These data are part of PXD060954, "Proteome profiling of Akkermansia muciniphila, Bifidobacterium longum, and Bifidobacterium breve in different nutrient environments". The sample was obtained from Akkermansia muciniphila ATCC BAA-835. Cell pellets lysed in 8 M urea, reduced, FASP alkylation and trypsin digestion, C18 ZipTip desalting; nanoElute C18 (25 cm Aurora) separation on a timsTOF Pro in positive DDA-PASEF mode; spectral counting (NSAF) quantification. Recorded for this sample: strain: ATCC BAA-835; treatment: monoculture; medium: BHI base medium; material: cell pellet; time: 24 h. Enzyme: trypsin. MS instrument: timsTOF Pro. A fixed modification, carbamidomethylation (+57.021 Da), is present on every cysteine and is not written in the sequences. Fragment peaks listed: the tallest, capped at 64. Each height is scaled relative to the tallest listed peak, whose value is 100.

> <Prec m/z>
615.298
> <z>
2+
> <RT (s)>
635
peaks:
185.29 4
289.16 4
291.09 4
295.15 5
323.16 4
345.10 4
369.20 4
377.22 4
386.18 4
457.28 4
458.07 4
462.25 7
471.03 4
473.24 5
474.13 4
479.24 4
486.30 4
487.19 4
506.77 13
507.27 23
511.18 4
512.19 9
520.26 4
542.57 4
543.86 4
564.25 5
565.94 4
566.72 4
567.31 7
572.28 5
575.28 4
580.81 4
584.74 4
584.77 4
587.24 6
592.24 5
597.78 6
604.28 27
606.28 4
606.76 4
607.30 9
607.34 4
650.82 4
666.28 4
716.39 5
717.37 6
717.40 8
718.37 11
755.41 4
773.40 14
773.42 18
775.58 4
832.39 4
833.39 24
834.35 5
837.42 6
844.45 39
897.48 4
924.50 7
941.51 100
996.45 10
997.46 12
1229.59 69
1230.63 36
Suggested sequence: GCAPAGTETPLR (0.99)
PTMs: only the fixed ones
Molecular formula: C50H84N16O18S
Calculated mass: 1228.5870 Da
Explained intensity: 41%
Backbone bonds with an ion: 6 of 11
Taxon: Akkermansia muciniphila
Stretches of unproven order: G1-C2, T7-E8, T9-R12
Annotated peaks:
* 941.51 = y9
* 1229.59 = precursor
* 844.45 = y8
* 773.42 = y7
* 506.77 = y10(2+)
* 462.25 = y9-18(2+)
* 716.39 = y6
* 486.30 = y4
* 755.41 = y7-18